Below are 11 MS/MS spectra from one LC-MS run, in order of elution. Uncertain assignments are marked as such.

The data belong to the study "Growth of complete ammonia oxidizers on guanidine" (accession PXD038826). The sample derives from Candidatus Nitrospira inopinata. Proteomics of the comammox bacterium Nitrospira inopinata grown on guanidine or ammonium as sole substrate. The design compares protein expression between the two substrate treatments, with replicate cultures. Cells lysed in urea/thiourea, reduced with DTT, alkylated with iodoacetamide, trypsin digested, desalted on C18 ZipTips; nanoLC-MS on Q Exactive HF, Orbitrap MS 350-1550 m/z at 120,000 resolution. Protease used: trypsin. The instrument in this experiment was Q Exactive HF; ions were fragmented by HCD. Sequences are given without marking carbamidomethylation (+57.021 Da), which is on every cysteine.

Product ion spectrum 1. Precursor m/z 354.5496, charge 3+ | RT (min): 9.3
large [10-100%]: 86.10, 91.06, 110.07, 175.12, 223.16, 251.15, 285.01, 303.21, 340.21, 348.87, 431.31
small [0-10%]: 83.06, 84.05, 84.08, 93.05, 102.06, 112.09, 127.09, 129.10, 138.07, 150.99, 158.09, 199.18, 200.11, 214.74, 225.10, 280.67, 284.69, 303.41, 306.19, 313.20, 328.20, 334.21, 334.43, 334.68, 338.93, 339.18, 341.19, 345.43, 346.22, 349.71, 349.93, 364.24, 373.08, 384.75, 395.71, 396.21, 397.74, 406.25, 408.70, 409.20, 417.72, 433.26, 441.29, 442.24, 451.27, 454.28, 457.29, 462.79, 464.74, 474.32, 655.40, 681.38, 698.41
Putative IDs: {"HLLSHK(+43.01)KR": "favoured, 80%", "HLLSHKK(+43.01)R": "outside chance, 5%"}
These differ only in where the modification sits.
From protein: Large ribosomal subunit protein bL35 (rpmI, A0A0S4KX79)
Annotated peaks (best match): {"110.07": "immonium H", "175.12": "y1", "348.87": "p-NH3^3", "86.10": "immonium L/I", "251.15": "b2", "223.16": "a2", "303.21": "y2", "84.08": "immonium K-NH3", "457.29": "y3-NH3", "112.09": "immonium R-NH3", "433.26": "b4-H2O", "341.19": "y5-NH3^2", "346.22": "b3-H2O", "397.74": "y6-NH3^2", "349.71": "y5^2", "681.38": "y5-NH3", "451.27": "b4", "454.28": "y7-NH3^2", "474.32": "y3", "158.09": "y1-NH3", "406.25": "y6^2", "306.19": "y4^2", "364.24": "b3", "225.10": "SH internal", "698.41": "y5", "462.79": "y7^2"}

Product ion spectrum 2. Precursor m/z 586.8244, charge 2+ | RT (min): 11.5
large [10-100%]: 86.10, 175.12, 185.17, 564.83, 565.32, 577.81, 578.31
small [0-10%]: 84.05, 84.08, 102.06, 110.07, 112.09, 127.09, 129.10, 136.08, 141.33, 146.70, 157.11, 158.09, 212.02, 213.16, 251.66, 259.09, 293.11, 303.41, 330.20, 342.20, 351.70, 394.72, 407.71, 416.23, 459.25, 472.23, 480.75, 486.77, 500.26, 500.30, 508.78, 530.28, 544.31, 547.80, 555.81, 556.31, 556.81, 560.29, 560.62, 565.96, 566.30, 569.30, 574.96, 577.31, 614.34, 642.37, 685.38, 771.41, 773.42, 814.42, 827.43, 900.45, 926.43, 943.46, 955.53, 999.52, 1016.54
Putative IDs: {"LVEEAERK(+43.01)R": "probable, 90%"}
Mods: carbamylation on K8 | Intensity explained: 44% | From protein: Mannosylglycerate hydrolase MGH1-like glycoside hydrolase domain-containing protein (NITINOP_0664, A0A0S4KMP4)
Annotated peaks: {"578.31": "p-NH3^2", "185.17": "a2", "175.12": "y1", "577.81": "p-H2O^2", "86.10": "immonium L/I", "213.16": "b2", "416.23": "y6^2", "943.46": "y7-NH3", "351.70": "y5^2", "112.09": "immonium R-NH3", "814.42": "y6-NH3", "157.11": "y1-H2O", "685.38": "y5-NH3", "480.75": "y7^2", "84.05": "immonium E-H2O", "407.71": "y6-NH3^2", "158.09": "y1-NH3", "342.20": "b3", "614.34": "y4-NH3", "827.43": "b7", "530.28": "y8^2", "259.09": "EE internal", "102.06": "immonium E", "472.23": "y7-NH3^2"}

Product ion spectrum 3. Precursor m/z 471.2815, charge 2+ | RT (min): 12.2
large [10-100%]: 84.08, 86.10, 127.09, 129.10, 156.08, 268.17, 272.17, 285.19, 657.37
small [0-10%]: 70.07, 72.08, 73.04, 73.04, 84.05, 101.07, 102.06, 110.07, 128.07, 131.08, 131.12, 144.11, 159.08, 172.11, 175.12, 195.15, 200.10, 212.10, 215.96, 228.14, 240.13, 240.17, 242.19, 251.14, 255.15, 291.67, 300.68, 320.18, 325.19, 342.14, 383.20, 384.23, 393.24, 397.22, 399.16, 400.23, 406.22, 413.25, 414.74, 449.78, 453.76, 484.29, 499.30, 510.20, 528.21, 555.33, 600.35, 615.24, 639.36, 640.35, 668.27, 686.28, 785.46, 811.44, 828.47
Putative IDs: {"LK(+43.01)GTVQPR": "probable, 90%"}
Mods: carbamylation on K2 | Intensity explained: 58% | From protein: Pyruvate:ferredoxin oxidoreductase, delta subunit (porD, A0A0S4KTY3)
Annotated peaks: {"657.37": "y6", "86.10": "immonium L/I", "272.17": "y2", "268.17": "b2-NH3", "285.19": "b2", "811.44": "y7-NH3", "499.30": "y4", "400.23": "y3", "600.35": "y5", "255.15": "y2-NH3", "639.36": "y6-H2O", "175.12": "y1", "828.47": "y7", "70.07": "immonium P", "320.18": "y6-H2O^2", "414.74": "y7^2", "72.08": "immonium V", "84.05": "immonium Q-NH3", "291.67": "y5-H2O^2", "159.08": "GT internal", "325.19": "b3-NH3", "640.35": "y6-NH3", "228.14": "VQ internal", "406.22": "y7-NH3^2", "384.23": "b7^2", "131.08": "GT-CO internal", "101.07": "immonium Q", "383.20": "y3-NH3", "300.68": "y5^2"}

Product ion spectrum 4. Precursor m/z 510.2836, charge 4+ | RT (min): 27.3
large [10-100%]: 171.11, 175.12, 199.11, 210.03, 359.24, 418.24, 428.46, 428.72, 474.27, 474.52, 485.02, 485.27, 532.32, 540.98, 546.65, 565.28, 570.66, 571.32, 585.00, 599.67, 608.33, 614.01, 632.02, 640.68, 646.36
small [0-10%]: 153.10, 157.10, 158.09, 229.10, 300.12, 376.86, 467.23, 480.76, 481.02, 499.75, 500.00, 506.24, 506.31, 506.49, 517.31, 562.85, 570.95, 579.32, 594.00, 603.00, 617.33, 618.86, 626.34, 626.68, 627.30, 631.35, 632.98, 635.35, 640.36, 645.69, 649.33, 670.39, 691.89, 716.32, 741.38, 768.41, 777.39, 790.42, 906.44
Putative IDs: {"TPSDVREEIIK(+43.01)RPDIAR": "favoured, 75%"}
Annotated peaks: {"546.65": "y13^3", "614.01": "y15^3", "485.27": "y16^4 13C", "485.02": "y16^4", "646.36": "y16^3", "474.27": "y4", "175.12": "y1", "359.24": "y3", "585.00": "y14^3", "171.11": "a2", "571.32": "y5", "199.11": "b2", "300.12": "PSD internal", "506.31": "y8^2", "562.85": "y9^2", "158.09": "y1-NH3", "618.86": "y10-NH3^2", "691.89": "y11^2"}

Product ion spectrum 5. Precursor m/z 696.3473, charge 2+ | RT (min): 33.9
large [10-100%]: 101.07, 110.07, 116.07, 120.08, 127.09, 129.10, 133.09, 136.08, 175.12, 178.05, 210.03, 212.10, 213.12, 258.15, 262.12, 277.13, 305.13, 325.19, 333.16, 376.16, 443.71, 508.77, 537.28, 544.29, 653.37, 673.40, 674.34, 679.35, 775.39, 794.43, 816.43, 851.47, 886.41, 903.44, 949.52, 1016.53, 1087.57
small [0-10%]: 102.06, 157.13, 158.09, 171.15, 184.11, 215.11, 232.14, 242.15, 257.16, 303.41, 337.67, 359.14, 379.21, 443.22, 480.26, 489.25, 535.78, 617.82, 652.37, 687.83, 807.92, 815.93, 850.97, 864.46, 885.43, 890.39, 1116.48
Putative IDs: {"(+43.01)-GGFALQTHGTGFR": "probable, 85%"}
Mods: carbamylation on the N-terminus | Intensity explained: 61% | From protein: Sulfatase-modifying factor enzyme-like domain-containing protein (NITINOP_1131, A0A0S4KSF3)
Annotated peaks: {"305.13": "b3", "376.16": "b4", "120.08": "immonium F", "903.44": "y8", "775.39": "y7", "175.12": "y1", "674.34": "y6", "1016.53": "y9", "537.28": "y5", "110.07": "immonium H", "277.13": "a3", "1087.57": "y10", "886.41": "y8-NH3", "508.77": "y9^2", "544.29": "y10^2", "443.71": "y8-NH3^2", "101.07": "immonium Q", "885.43": "y8-H2O", "158.09": "y1-NH3", "379.21": "y3", "687.83": "p-NH3^2", "617.82": "y11^2", "443.22": "y8-H2O^2", "480.26": "y4", "489.25": "b5", "242.15": "LQ internal", "337.67": "y6^2", "535.78": "y10-NH3^2"}

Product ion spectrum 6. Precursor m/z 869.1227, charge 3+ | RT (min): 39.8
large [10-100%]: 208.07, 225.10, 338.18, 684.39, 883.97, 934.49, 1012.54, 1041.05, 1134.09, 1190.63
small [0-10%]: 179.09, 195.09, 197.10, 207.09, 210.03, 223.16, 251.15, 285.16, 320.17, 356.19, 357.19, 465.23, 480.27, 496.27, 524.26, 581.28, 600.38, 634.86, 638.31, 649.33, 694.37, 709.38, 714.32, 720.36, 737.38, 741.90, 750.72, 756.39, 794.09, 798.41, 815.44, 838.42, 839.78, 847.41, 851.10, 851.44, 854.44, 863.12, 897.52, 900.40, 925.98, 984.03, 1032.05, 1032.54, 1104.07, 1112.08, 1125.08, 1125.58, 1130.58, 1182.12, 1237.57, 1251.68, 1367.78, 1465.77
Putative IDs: {"SHLWGGVTHFDVTGGRPAELIAQR with an M+1 precursor": "secure, 99%"}
Mods: none | Intensity explained: 88% | From protein: Lipoprotein (NITINOP_0329, A0A0S4KPP4)
Annotated peaks: {"225.10": "b2", "1134.09": "y21^2", "338.18": "b3", "1041.05": "y20^2", "1190.63": "y22^2", "684.39": "y13^2", "934.49": "y17^2", "1012.54": "y19^2", "883.97": "y16^2", "897.52": "y8", "794.09": "y22^3", "1125.58": "y21-NH3^2", "320.17": "b3-H2O", "815.44": "y15^2", "197.10": "a2", "524.26": "b4", "1367.78": "y13", "756.39": "y21^3", "984.03": "y18^2", "600.38": "y5", "581.28": "b5", "1032.54": "y20-NH3^2", "496.27": "a4", "1182.12": "y22-NH3^2", "737.38": "b7", "741.90": "y14^2", "638.31": "b6", "251.15": "HL internal", "207.09": "b2-H2O", "839.78": "y23^3", "1125.08": "y21-H2O^2", "1237.57": "b11", "1032.05": "y20-H2O^2", "709.38": "a7", "1251.68": "y12-NH3", "1465.77": "y14-NH3", "223.16": "HL-CO internal", "634.86": "y12^2", "357.19": "y3-NH3", "925.98": "y17-NH3^2", "838.42": "b8"}

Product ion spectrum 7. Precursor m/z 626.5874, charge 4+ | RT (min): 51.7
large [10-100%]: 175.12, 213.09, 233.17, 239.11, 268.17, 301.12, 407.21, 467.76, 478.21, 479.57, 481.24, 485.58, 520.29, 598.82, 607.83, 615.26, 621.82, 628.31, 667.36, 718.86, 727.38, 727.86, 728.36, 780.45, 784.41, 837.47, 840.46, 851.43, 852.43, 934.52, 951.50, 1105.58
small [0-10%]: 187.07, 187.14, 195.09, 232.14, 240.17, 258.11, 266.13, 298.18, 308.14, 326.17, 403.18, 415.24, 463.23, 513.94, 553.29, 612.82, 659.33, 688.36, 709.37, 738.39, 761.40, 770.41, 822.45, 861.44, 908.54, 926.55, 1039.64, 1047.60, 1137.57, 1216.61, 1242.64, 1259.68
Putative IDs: {"HTIEFVLHGAHPDIPGIFITMR with an M+2 precursor": "secure, 99%"}
Mods: none | Intensity explained: 76% | From protein: Uncharacterized protein (NITINOP_1648, A0A0S4KS99)
Annotated peaks: {"934.52": "y8", "667.36": "y5", "837.47": "y7", "485.58": "b13^3", "520.29": "y4", "852.43": "b16-H2O^2", "239.11": "b2", "728.36": "b13^2 13C", "213.09": "PD internal", "407.21": "y3", "727.86": "b13^2", "467.76": "y8^2", "718.86": "b13-H2O^2", "175.12": "y1", "628.31": "b5", "621.82": "b11^2", "780.45": "y6", "727.38": "b6", "268.17": "IPG internal", "840.46": "b7", "1105.58": "b10", "481.24": "b4", "784.41": "b14^2", "612.82": "b11-H2O^2", "861.44": "b16^2", "709.37": "b6-H2O", "195.09": "HG internal", "1047.60": "y9", "266.13": "HGA internal", "1259.68": "y11", "403.18": "HGAH internal", "415.24": "PGIF internal", "326.17": "PDI internal", "822.45": "b7-H2O", "553.29": "b10^2", "1242.64": "b11", "463.23": "b4-H2O"}

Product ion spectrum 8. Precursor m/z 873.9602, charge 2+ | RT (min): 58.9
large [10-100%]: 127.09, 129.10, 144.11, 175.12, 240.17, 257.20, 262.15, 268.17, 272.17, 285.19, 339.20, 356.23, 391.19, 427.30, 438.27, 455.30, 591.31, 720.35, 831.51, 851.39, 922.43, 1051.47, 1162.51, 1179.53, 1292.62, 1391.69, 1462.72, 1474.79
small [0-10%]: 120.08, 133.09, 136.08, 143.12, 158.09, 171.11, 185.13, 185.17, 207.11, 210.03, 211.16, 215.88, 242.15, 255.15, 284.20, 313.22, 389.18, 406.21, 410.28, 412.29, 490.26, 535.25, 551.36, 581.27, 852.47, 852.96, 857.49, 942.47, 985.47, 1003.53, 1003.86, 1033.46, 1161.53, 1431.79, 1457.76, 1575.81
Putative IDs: {"K(+43.01)LAVIQEAMETVESR": "probable, 85%"}
Mods: carbamylation on K1 | Intensity explained: 70% | From protein: Small ribosomal subunit protein uS4 (rpsD, A0A0S4KTV4)
Annotated peaks: {"1292.62": "y11", "1179.53": "y10", "339.20": "b3-NH3", "356.23": "b3", "1462.72": "y13", "1051.47": "y9", "922.43": "y8", "268.17": "b2-NH3", "1391.69": "y12", "175.12": "y1", "285.19": "b2", "144.11": "a1", "257.20": "a2", "262.15": "y2", "851.39": "y7", "455.30": "b4", "591.31": "y5", "438.27": "b4-NH3", "1162.51": "y10-NH3", "720.35": "y6", "391.19": "y3", "427.30": "a4", "284.20": "LAV internal", "1161.53": "y10-H2O", "242.15": "IQ internal", "143.12": "AV-CO internal", "490.26": "y4", "171.11": "AV internal", "1575.81": "y14", "1033.46": "y9-H2O", "551.36": "b5-NH3", "581.27": "y10-H2O^2", "158.09": "y1-NH3", "185.13": "LA internal"}

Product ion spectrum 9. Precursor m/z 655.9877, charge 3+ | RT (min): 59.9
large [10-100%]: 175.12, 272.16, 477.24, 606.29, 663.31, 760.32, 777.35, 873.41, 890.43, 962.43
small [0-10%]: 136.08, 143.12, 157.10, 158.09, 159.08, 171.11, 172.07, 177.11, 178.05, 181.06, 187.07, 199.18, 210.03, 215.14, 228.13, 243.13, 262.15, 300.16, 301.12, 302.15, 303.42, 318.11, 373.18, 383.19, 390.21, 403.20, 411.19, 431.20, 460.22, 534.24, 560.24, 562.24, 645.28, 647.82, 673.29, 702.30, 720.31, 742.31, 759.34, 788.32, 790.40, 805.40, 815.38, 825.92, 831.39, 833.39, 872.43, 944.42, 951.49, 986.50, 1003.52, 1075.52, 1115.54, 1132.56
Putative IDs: {"TGLMMEGLELINGESQSR with an M+1 precursor": "secure, 99%"}
Mods: none | Intensity explained: 85% | From protein: Uncharacterized protein (NITINOP_0677, A0A0S4KTF0)
Annotated peaks: {"777.35": "y7", "663.31": "y6", "477.24": "y4", "760.32": "y7-NH3", "890.43": "y8", "272.16": "b3", "962.43": "b9", "873.41": "y8-NH3", "175.12": "y1", "606.29": "y5", "159.08": "b2", "944.42": "b9-H2O", "1003.52": "y9", "390.21": "y3", "534.24": "b5", "300.16": "EGL internal", "759.34": "y7-H2O", "262.15": "y2", "815.38": "b8-H2O", "833.39": "b8", "243.13": "LE internal", "403.20": "b4", "228.13": "IN internal", "171.11": "GL internal", "702.30": "b7-H2O", "720.31": "b7", "1075.52": "b10", "143.12": "GL-CO internal", "318.11": "MEG internal", "187.07": "EG internal", "986.50": "y9-NH3", "431.20": "MEGL internal", "172.07": "NG internal", "215.14": "LE-CO internal", "872.43": "y8-H2O", "158.09": "y1-NH3", "1132.56": "y10", "805.40": "a8", "302.15": "GLM internal", "301.12": "NGE internal", "1115.54": "y10-NH3", "460.22": "y4-NH3", "373.18": "y3-NH3"}

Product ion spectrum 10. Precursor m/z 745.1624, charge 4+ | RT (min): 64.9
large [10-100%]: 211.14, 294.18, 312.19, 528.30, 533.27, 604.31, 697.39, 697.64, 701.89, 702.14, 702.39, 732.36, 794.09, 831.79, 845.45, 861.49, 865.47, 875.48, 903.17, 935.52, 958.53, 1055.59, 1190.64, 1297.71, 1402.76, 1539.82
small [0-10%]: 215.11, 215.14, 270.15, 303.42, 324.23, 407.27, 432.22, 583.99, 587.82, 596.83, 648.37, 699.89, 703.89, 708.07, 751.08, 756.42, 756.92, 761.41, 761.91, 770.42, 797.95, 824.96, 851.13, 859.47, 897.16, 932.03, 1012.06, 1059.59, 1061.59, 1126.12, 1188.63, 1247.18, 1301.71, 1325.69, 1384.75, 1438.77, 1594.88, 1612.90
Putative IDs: {"TAPLTIEEVFARIELTHPLLQATGAER with an M+1 precursor": "secure, 99%"}
Mods: none | Intensity explained: 80% | From protein: Putative Outer membrane efflux protein (NITINOP_0492, A0A0S4KM01)
Annotated peaks: {"1055.59": "y10", "865.47": "y23^3", "845.45": "y8", "211.14": "PL internal", "528.30": "y10^2", "732.36": "y7", "903.17": "y24^3", "604.31": "y6", "935.52": "y25^3", "312.19": "PLT internal", "794.09": "y21^3", "831.79": "y22^3", "1190.64": "y21^2", "958.53": "y9", "533.27": "y5", "702.39": "y25^4 13C2", "702.14": "y25^4 13C", "294.18": "PLT-H2O internal", "1402.76": "y25^2", "1297.71": "y23^2", "701.89": "y25^4", "432.22": "y4", "596.83": "y11^2", "1012.06": "y18^2", "1301.71": "b24^2", "215.14": "LT internal", "587.82": "y11-H2O^2", "751.08": "y20^3", "1126.12": "y20^2", "1247.18": "y22^2", "824.96": "y15^2", "1061.59": "y19^2", "703.89": "y13^2", "324.23": "PLL internal", "708.07": "y19^3", "270.15": "b3"}

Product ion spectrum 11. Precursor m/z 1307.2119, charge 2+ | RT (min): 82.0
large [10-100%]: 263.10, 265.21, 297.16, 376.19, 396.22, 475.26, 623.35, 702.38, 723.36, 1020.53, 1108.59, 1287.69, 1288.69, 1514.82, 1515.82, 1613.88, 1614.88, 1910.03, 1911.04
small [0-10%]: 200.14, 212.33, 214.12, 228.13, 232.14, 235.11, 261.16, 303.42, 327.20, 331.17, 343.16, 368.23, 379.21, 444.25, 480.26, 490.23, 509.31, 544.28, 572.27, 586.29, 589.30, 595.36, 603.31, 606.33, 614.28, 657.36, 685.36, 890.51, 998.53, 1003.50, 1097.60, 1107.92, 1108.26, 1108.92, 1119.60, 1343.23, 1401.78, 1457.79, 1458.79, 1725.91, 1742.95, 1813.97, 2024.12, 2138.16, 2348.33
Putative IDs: {"DFLVNLPAQVGGLPAVPSIGWTFGR with an M+2 precursor": "secure, 99%"}
Mods: none | Intensity explained: 79% | From protein: Putative Type IV pili biogenesis protein PilQ (NITINOP_1772, A0A0S4KWF1)
Annotated peaks: {"1911.04": "y19 13C", "1288.69": "y12 13C", "1020.53": "y9", "1287.69": "y12", "1515.82": "y15 13C", "1910.03": "y19", "376.19": "b3", "1514.82": "y15", "702.38": "b6", "297.16": "PAQ internal", "263.10": "b2", "1614.88": "y16 13C", "1613.88": "y16", "723.36": "y6", "475.26": "b4", "396.22": "NLPA internal", "327.20": "LVN internal", "1458.79": "y14 13C", "589.30": "b5", "685.36": "b6-NH3", "228.13": "NL internal", "572.27": "b5-NH3", "235.11": "a2", "1119.60": "y10", "480.26": "y4", "1457.79": "y14", "1003.50": "y9-NH3", "214.12": "VN internal", "1097.60": "b10", "379.21": "y3", "232.14": "y2", "261.16": "FL internal", "200.14": "NL-CO internal", "998.53": "b9"}